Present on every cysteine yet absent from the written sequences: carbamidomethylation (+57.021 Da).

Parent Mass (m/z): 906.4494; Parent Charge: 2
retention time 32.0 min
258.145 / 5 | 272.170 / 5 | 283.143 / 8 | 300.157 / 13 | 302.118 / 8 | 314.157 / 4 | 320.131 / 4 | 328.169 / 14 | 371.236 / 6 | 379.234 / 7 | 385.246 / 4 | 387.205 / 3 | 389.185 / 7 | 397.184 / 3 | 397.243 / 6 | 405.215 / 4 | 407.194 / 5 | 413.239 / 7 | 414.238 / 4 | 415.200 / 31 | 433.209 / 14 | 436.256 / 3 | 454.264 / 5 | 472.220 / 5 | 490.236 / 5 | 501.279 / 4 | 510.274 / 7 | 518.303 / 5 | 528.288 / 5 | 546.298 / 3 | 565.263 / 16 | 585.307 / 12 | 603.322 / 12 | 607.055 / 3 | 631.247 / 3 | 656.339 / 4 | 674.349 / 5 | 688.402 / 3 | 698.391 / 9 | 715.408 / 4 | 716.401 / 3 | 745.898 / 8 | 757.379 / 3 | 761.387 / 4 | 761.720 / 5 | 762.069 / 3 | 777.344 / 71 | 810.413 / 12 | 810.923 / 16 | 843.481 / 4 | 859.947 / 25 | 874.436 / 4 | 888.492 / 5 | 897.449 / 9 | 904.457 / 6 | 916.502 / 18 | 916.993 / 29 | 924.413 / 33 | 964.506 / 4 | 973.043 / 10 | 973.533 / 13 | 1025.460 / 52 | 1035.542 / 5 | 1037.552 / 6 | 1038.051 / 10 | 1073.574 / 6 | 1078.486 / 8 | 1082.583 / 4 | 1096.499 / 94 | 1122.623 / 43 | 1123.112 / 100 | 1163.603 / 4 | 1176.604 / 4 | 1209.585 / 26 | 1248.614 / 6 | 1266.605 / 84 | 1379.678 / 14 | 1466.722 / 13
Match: ITMSLGIATFPDSAMEK
Reliability: 0.99
Chemical formula: C79H130N18O26S2 | Monoisotopic mass: 1810.8845 Da | Protein's organism: Myxococcus xanthus | Precursor neutral mass: 1810.884 Da
Explained peaks: 258.15 y2-H2O, 328.17 b3-H2O, 389.19 y3-H2O, 405.22 a4, 407.19 y3, 415.20 b4-H2O, 433.21 b4, 518.30 a5, 528.29 b5-H2O, 546.30 b5, 565.26 y5, 585.31 b6-H2O, 603.32 b6, 688.40 a7, 698.39 b7-H2O, 716.40 b7, 777.34 y7, 888.49 b9, 897.45 p-H2O++, 924.41 y8, 1025.46 y9, 1035.54 b10, 1078.49 y10-H2O, 1096.50 y10, 1209.59 y11, 1248.61 y12-H2O, 1266.61 y12, 1379.68 y13, 1466.72 y14

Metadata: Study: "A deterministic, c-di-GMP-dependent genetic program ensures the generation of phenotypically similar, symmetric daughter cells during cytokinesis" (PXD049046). Sample: Myxococcus xanthus. Experimental condition: material: cells; treatment: biotin 100 µM and cephalexin 35 µg/ml; time: 4 h; medium: 1% CTT liquid medium; extract: streptavidin enrichment of biotinylated proteins, on-bead tryptic digest. Protease used: trypsin. Instrument and fragmentation method: Orbitrap Exploris 480, HCD.